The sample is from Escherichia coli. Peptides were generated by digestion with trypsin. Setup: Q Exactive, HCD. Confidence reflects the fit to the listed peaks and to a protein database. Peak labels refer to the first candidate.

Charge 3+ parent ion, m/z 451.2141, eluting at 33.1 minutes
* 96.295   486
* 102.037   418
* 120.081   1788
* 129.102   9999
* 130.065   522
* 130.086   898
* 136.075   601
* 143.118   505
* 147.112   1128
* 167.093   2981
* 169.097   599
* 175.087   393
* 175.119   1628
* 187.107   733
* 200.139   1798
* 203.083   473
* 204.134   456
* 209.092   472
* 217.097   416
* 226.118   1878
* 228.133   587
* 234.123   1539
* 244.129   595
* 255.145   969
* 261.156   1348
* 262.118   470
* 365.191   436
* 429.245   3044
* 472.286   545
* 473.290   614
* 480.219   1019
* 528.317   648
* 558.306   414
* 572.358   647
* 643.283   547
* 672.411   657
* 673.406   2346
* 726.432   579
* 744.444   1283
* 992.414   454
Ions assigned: {"147.11": "y1", "261.16": "y2", "130.09": "y1-17", "129.10": "a1", "244.13": "a2", "120.08": "Imm-F", "136.08": "Imm-Y"}
Likeliest peptide: [+57.0215]-VDGLHYFSDNK (confidence 30%) / VDGLH[+57.0215]YFSDNK (confidence 5%)
These differ only in where the modification sits.